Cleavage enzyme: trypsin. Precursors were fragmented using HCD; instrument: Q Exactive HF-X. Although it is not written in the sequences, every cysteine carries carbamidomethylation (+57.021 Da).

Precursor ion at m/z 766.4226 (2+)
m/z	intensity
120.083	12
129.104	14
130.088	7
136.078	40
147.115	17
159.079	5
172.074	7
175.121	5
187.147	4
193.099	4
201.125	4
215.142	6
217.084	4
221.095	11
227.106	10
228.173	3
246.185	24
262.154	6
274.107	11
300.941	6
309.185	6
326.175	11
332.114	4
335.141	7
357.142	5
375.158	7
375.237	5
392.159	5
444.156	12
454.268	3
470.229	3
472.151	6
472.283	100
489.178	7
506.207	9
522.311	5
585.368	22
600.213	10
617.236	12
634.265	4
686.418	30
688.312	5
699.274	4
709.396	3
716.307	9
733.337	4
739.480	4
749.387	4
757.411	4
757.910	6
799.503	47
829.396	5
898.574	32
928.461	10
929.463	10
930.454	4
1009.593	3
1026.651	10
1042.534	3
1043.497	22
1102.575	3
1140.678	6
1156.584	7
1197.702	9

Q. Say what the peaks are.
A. 472.283 y_4, 799.503 y_7, 136.078 immonium Y, 898.574 y_8, 686.418 y_6, 246.185 y_2, 585.368 y_5, 147.115 y_1, 129.104 y_1-18, 617.236 b_6-17, 326.175 int. PEV, 221.095 b_2, 929.463 b_9-18, 227.106 int. PE, 716.307 b_7-17, 1197.702 y_11, 506.207 b_5, 489.178 b_5-17, 172.074 int. GN, 335.141 b_3, 130.088 y_1-17, 757.910 p-17(2+), 1140.678 y_10, 215.142 int. LT, 829.396 b_8-17, 392.159 b_4, 634.265 b_6, 757.411 p-18(2+), 187.147 int. LT-28, 193.099 a_2, 733.337 b_7, 228.173 y_2-18, 454.268 y_4-18

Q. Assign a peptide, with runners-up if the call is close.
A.
1. YGNGNQVLTLPEVK (firm)

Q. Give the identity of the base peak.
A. Assignment for m/z 472.283: y_4, i.e. the last 4 residues (PEVK), charge 1+.